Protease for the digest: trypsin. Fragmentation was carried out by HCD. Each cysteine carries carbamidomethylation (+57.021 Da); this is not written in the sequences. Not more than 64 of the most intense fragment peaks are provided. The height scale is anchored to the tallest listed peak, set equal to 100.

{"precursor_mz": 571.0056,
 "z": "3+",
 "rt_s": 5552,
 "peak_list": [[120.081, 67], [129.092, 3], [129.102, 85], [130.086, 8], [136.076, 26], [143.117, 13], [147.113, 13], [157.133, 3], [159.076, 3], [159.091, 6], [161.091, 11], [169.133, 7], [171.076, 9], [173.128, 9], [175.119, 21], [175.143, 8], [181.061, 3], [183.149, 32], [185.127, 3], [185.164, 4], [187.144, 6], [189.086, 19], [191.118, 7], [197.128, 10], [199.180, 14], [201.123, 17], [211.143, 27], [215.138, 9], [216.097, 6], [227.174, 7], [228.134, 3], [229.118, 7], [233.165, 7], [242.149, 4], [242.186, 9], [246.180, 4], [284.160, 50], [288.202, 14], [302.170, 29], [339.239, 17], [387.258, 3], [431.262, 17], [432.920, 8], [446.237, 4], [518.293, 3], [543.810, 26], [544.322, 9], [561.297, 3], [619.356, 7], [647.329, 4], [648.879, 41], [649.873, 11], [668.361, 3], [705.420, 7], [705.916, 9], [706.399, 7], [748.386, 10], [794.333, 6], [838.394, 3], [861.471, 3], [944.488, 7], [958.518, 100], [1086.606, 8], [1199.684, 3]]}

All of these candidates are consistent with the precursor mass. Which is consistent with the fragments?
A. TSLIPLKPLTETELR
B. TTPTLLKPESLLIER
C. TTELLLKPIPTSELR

It's A: TSLIPLKPLTETELR. The matched b and y ions number 13 for A, 1 for B and 2 for C.

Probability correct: 99%
Assignments:
y1: 175.119
y2: 288.202
y4: 518.293
y5: 647.329
y6: 748.386
y7: 861.471
y8: 958.518
y9: 1086.606
y9++: 543.810
y11++: 648.879
y12++: 705.420
b2: 189.086
b3: 302.170
b2-H2O: 171.076
b3-H2O: 284.160
a2: 161.091
internal-PLK: 339.239
y12++ isotope: 705.916